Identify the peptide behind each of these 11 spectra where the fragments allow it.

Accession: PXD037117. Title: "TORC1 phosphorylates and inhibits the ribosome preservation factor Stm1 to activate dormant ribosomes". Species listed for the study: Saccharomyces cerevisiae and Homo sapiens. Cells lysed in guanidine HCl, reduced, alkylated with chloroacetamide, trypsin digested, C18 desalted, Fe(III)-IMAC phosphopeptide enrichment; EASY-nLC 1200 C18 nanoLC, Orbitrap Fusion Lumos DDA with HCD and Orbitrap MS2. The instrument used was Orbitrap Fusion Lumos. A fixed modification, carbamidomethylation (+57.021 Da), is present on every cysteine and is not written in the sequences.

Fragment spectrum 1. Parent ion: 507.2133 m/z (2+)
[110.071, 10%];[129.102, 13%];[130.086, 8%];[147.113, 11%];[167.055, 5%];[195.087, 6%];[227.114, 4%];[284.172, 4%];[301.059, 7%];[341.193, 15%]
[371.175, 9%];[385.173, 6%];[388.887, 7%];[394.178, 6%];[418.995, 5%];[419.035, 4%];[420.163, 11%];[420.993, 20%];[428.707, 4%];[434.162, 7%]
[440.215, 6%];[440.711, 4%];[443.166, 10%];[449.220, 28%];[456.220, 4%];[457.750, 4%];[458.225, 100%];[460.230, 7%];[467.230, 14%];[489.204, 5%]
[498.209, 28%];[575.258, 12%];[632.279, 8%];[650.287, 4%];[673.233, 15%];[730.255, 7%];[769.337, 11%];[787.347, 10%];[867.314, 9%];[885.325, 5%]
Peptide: unidentified

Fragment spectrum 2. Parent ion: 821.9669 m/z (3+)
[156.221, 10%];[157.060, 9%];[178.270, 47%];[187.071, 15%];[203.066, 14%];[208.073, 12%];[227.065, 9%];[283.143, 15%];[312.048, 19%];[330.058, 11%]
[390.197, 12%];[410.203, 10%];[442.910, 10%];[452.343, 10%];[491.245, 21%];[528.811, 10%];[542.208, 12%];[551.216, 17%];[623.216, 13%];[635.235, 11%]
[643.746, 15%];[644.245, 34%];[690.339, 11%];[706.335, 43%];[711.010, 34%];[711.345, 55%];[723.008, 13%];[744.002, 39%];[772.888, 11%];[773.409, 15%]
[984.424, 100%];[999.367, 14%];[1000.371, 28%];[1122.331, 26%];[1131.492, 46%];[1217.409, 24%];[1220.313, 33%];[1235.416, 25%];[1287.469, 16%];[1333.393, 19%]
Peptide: unknown

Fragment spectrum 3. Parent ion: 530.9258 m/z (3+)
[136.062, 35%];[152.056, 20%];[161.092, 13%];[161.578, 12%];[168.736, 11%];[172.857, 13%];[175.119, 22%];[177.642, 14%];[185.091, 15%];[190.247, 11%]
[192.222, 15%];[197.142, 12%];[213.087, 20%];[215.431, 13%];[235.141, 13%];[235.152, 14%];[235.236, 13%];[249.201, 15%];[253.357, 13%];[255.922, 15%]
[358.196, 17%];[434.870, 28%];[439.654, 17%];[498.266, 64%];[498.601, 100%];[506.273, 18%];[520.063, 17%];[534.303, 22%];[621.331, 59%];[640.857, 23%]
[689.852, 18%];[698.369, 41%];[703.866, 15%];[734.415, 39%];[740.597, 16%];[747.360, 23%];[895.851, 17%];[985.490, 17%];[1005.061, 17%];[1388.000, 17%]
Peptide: unknown

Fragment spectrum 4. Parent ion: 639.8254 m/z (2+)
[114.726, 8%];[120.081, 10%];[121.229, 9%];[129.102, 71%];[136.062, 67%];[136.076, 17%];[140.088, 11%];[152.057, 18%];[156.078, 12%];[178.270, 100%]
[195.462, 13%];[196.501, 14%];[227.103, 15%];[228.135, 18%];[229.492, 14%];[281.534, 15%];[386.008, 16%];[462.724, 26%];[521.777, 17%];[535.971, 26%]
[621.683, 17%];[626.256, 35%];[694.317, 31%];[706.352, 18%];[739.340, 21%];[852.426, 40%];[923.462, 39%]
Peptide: not identified

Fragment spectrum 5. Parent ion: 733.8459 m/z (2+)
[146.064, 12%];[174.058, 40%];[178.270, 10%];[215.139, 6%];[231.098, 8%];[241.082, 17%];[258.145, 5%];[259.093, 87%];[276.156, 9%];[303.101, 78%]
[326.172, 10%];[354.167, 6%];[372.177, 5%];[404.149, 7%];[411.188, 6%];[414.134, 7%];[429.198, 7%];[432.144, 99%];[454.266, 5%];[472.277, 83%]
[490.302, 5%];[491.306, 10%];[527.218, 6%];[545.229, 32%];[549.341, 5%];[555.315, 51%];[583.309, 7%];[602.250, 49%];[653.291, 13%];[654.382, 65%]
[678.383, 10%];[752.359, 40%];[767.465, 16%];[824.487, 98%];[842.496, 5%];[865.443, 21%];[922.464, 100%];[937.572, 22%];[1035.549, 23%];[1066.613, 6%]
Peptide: [Acetyl]-MEELGIVT[Phospho]PVEK
Match confidence: 99%
Calculated monoisotopic mass: 1465.6775 Da
Fragment annotation:
* 146.064 = a1
* 174.058 = b1
* 231.098 = internal-EE-CO
* 241.082 = internal-EE-H2O
* 258.145 = y2-H2O
* 259.093 = internal-EE
* 276.156 = y2
* 303.101 = b2
* 326.172 = internal-PVE
* 354.167 = internal-EEL-H2O
* 372.177 = internal-EEL
* 404.149 = a3
* 414.134 = b3-H2O
* 429.198 = internal-EELG
* 432.144 = b3
* 454.266 = y4-H2O
* 472.277 = y4
* 527.218 = b4-H2O
* 545.229 = b4
* 555.315 = y5-H3PO4
* 602.250 = b5
* 653.291 = y5
* 654.382 = y6-H3PO4
* 752.359 = y6
* 767.465 = y7-H3PO4
* 824.487 = y8-H3PO4
* 865.443 = y7
* 922.464 = y8
* 937.572 = y9-H3PO4
* 1035.549 = y9
* 1066.613 = y10-H3PO4

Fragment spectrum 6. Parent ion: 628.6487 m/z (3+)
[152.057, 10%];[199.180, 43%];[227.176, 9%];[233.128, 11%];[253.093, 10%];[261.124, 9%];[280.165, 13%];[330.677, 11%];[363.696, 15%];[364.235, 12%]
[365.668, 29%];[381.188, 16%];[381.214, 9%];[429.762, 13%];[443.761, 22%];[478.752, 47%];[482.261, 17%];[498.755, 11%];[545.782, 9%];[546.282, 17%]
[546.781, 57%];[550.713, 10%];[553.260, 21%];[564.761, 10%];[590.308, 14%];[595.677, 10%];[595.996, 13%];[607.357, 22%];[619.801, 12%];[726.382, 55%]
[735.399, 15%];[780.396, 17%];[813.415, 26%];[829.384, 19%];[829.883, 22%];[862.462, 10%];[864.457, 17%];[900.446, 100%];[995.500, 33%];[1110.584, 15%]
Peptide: LIHDKS[Phospho]PISSPFTFSK
Match confidence: 99%
Calculated monoisotopic mass: 1882.9230 Da
Fragment annotation:
* 199.180 = a2
* 227.176 = b2
* 253.093 = internal-HD
* 363.696 = y6++
* 364.235 = b3
* 381.188 = internal-HDK
* 381.214 = y3
* 443.761 = b8-H3PO4++
* 482.261 = y4
* 498.755 = y9-NH3++
* 553.260 = y14+++
* 595.996 = precursor-H3PO4+++
* 607.357 = b5
* 619.801 = b11-NH3++
* 726.382 = y6
* 780.396 = y14-H3PO4++
* 813.415 = y7
* 829.384 = y14++
* 829.883 = y14++ iso1
* 900.446 = y8
* 1110.584 = y10

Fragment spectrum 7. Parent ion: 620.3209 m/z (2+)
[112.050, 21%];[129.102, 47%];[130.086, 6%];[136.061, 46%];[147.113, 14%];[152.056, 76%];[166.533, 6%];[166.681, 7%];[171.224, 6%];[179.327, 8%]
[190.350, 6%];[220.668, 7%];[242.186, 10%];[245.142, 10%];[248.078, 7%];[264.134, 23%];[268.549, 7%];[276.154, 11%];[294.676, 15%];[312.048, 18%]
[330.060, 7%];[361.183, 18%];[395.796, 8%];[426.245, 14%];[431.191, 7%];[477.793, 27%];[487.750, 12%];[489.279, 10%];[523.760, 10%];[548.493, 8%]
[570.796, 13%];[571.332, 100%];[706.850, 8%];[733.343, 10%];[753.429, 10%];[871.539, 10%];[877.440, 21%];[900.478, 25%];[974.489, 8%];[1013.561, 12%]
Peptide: KLS[Phospho]GTNAVLEK
Match confidence: 70%
Other candidates: KLSGT[Phospho]NAVLEK - 30%
Too few site-determining ions to place the modification firmly.
Fragment annotation for the first candidate:
* 129.102 = y1-H2O
* 130.086 = y1-NH3
* 147.113 = y1
* 242.186 = b2
* 276.154 = y2
* 571.332 = precursor-H3PO4++
* 753.429 = b8-H3PO4
* 900.478 = y9-H3PO4
* 1013.561 = y10-H3PO4

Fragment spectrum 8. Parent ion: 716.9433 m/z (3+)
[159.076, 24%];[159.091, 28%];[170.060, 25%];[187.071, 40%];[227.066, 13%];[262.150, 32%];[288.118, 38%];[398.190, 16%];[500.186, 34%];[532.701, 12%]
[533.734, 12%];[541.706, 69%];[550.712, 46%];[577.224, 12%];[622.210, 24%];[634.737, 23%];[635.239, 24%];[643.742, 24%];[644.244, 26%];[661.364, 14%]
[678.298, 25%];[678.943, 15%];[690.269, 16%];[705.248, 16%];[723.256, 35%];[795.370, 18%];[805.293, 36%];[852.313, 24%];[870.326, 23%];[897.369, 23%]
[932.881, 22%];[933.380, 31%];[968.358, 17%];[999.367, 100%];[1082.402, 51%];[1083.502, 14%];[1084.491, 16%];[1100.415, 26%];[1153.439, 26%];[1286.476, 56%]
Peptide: no confident match

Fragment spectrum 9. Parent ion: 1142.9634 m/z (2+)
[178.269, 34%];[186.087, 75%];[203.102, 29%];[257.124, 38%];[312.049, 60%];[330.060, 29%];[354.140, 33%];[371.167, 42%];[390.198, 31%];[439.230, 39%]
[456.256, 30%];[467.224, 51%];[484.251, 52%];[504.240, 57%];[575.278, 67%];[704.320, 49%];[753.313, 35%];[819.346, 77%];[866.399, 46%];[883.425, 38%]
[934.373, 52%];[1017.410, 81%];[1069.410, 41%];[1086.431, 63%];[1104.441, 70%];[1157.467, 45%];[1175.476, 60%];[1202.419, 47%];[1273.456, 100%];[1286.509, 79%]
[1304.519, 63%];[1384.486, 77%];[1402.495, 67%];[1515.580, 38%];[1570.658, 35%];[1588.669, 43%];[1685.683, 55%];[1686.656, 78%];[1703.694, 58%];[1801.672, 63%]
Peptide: GQANIDGNIEAST[Phospho]DDEANNEK
Match confidence: 80%
Other candidates: GQANIDGNIEAS[Phospho]TDDEANNEK - 20%
Too few site-determining ions to place the modification firmly.
Fragment annotation for the first candidate:
* 186.087 = b2
* 257.124 = b3
* 354.140 = b4-NH3
* 371.167 = b4
* 390.198 = y3
* 456.256 = a5
* 467.224 = b5-NH3
* 484.251 = b5
* 504.240 = y4
* 575.278 = y5
* 704.320 = y6
* 753.313 = b8-NH3
* 819.346 = y7
* 866.399 = b9-NH3
* 883.425 = b9
* 934.373 = y8
* 1017.410 = y9-H3PO4
* 1104.441 = y10-H3PO4
* 1175.476 = y11-H3PO4
* 1202.419 = y10
* 1273.456 = y11
* 1304.519 = y12-H3PO4
* 1384.486 = y12-H2O
* 1402.495 = y12
* 1515.580 = y13
* 1588.669 = y15-H3PO4
* 1686.656 = y15
* 1703.694 = y16-H3PO4
* 1801.672 = y16

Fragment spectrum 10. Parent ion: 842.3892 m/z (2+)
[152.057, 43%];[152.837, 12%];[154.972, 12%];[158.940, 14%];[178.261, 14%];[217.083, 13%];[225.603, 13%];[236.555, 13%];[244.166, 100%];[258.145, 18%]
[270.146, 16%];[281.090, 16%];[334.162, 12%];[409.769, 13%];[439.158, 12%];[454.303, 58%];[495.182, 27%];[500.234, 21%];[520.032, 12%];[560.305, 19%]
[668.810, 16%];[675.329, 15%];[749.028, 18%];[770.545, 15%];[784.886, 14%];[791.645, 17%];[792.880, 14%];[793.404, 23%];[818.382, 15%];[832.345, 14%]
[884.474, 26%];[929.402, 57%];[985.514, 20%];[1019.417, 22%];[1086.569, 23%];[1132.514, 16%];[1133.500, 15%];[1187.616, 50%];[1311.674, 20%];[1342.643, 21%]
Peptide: S[Phospho]ISETTTDSDIPIPK
Match confidence: 95%
Calculated monoisotopic mass: 1682.7652 Da
Fragment annotation:
* 217.083 = internal-SE
* 244.166 = y2
* 270.146 = b3-H3PO4
* 281.090 = b2
* 454.303 = y4
* 500.234 = b5-H3PO4
* 793.404 = precursor-H3PO4++
* 884.474 = y8
* 985.514 = y9
* 1019.417 = b10-H3PO4
* 1086.569 = y10
* 1187.616 = y11
* 1342.643 = b13-H3PO4

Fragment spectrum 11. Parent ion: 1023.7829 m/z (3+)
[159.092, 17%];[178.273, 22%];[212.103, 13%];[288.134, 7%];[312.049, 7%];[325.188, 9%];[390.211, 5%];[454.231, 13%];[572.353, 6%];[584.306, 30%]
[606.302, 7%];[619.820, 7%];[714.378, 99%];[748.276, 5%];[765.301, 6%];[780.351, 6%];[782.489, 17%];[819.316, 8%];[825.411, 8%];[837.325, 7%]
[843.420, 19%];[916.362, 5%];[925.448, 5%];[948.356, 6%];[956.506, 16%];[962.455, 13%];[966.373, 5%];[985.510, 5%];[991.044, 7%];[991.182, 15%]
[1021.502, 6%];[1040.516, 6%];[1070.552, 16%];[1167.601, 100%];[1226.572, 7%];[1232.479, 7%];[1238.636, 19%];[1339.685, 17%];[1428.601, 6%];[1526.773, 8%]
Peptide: unassigned